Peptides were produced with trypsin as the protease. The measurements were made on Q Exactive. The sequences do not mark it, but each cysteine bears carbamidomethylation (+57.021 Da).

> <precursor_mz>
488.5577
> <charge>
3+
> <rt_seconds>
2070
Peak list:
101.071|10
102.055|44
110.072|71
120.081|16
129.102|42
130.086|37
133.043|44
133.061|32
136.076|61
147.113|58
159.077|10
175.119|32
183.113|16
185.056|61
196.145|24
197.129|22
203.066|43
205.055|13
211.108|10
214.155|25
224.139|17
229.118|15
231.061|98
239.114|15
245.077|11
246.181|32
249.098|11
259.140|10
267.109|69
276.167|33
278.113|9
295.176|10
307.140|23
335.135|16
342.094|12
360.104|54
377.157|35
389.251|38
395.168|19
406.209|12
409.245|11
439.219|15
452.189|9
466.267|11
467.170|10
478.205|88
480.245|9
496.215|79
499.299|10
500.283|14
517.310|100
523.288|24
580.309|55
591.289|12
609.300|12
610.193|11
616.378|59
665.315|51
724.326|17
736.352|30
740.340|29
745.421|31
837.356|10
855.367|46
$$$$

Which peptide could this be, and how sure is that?
1) HEQTIDCGGGYVK (secure, 99%)

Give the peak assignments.
101.071: Imm-Q | 102.055: Imm-E | 110.072: Imm-H | 129.102: y1-H2O | 130.086: y1-NH3 | 133.043: Imm-C(cam) | 136.076: Imm-Y | 147.113: y1 | 229.118: int. ID | 239.114: a2 | 246.181: y2 | 249.098: b2-H2O | 267.109: b2 | 278.113: int. GGY | 335.135: int. GGGY | 377.157: b3-H2O | 395.168: b3 | 409.245: y3 | 466.267: y4 | 478.205: b4-H2O | 496.215: b4 | 523.288: y5 | 580.309: y6 | 591.289: b5-H2O | 609.300: b5 | 724.326: b6 | 740.340: y7 | 837.356: y8-H2O | 855.367: y8

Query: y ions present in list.
y1, y2, y3, y4, y5, y6, y7 and y8.